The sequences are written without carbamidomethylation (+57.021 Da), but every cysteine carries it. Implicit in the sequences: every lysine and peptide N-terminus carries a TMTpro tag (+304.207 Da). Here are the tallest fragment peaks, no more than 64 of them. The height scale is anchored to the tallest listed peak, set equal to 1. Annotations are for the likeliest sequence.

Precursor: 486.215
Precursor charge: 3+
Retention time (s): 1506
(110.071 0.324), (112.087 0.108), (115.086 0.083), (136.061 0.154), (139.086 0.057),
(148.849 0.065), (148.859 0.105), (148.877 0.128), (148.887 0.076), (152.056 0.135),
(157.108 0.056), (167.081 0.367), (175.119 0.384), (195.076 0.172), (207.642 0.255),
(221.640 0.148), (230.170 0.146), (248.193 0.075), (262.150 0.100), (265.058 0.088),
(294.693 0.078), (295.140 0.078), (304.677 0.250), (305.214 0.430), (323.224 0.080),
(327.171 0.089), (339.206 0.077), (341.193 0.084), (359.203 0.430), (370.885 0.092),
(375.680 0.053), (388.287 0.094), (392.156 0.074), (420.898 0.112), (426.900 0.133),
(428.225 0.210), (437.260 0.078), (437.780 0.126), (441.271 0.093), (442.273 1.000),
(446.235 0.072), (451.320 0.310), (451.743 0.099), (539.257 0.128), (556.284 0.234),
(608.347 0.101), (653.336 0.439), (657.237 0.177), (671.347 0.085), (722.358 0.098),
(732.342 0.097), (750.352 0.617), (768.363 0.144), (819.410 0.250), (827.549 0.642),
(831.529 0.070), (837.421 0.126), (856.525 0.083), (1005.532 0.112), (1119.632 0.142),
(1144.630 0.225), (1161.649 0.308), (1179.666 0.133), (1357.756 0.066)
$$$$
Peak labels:
y1: 175.12
y2: 262.15
y3: 359.20
b1: 442.27
b1++: 221.64
y1-H2O: 157.11
y3-H2O: 341.19
y4-H3PO4: 428.23
y5-H3PO4: 556.28
y6-H3PO4: 653.34
y6-H3PO4++: 327.17
b3-H3PO4: 608.35
b3-H3PO4++: 304.68
imm(H): 110.07
imm(R-NH3): 112.09
intact tag: 305.21
Match: HPS(+79.97)PQS(+79.97)PSR
Certainty: 99%
Other candidates: none in contention
Modified residues: phosphorylation on S3 and phosphorylation on S6; Molecular formula: C49[13C]7H92N16[15N]2O23P2; Explained intensity: 38%; Bond coverage: 4 of 8; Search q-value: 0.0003; Taxon: Mus musculus; Precursor neutral mass: 1455.623 Da

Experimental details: Taxonomy: Mus musculus. Recorded for this sample: material: chondrocytes; extract: phosphopeptide enriched (Fe-NTA); fraction: 04. Protease used: trypsin. MS used: Orbitrap Fusion Lumos.